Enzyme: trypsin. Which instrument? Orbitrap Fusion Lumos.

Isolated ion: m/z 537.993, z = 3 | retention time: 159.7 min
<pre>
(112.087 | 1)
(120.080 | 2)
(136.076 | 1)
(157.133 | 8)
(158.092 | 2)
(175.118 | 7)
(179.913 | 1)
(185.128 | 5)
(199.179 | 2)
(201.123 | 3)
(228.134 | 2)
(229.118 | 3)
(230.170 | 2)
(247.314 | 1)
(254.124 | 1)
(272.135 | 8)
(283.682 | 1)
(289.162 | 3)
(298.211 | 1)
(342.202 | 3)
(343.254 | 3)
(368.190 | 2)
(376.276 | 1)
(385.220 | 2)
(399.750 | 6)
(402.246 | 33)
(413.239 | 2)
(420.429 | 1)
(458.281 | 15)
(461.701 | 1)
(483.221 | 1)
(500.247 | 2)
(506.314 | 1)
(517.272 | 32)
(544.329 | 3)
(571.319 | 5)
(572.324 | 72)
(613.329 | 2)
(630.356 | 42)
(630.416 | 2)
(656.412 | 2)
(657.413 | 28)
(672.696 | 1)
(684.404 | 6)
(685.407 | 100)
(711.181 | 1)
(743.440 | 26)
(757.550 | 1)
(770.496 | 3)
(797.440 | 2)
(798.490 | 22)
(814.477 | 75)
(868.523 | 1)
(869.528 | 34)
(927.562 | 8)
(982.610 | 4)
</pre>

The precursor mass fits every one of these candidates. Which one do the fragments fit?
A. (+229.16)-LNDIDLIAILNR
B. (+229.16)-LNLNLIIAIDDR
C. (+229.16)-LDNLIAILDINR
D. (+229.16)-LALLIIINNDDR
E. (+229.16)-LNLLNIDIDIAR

The peptide is (+229.16)-LDNLIAILDINR (C). Matched b and y ions: 7 for A, 2 for B, 15 for C, 2 for D and 2 for E.

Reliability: secure
Peaks accounted for:
685.41  b4
814.48  y7
572.32  b3
630.36  y5
869.53  b6
402.25  y3
517.27  y4
657.41  a4
743.44  y6
798.49  b5
458.28  b2
272.14  y2-17
927.56  y8
157.13  int. IA-28
175.12  y1
185.13  int. IA
982.61  b7
343.25  b1
229.12  int. LD
289.16  y2
342.20  int. ILD
544.33  a3
770.50  a5
201.12  int. LD-28
413.24  int. AILD
613.33  y5-17
158.09  y1-17
230.17  whole tag
500.25  y4-17
228.13  int. NL
385.22  y3-17
112.09  imm R-17
298.21  int. LIA